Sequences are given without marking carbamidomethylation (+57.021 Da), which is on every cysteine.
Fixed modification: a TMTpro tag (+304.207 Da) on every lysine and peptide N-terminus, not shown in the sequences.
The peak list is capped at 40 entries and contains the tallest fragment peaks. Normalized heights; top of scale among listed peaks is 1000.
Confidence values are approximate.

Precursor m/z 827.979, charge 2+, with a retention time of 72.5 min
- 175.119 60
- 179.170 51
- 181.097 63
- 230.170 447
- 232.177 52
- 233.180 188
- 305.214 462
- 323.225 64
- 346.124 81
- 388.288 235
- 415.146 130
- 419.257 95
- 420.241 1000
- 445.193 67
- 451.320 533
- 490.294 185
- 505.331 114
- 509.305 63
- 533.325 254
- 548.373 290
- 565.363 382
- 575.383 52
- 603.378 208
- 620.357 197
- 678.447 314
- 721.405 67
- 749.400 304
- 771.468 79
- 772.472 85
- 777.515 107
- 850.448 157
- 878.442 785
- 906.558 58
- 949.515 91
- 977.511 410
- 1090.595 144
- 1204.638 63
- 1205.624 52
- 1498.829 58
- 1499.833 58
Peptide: DISEEVLNK, probability 0.99
Modifications: only the fixed ones
Molecular formula: C60[13C]14H125N13[15N]4O24
Share of listed intensity explained: 69%
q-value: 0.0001
Observed mass: 1653.943 Da
Annotation:
305.214 whole tag
346.124 internal SEE
420.241 b1
445.193 internal SEEV
451.320 y1
505.331 a2
533.325 b2
565.363 y2
620.357 b3
678.447 y3
721.405 a4
749.400 b4
777.515 y4
850.448 a5
878.442 b5
906.558 y5
949.515 a6
977.511 b6
1090.595 b7
1204.638 b8

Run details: Species: Rattus norvegicus. Conditions of this sample: strain: Wistar (RjHan:WI), male; material: liver; fraction: 2. Proteolytic enzyme: trypsin. The peptide ions were fragmented by HCD; the mass spectrometer was Q Exactive HF.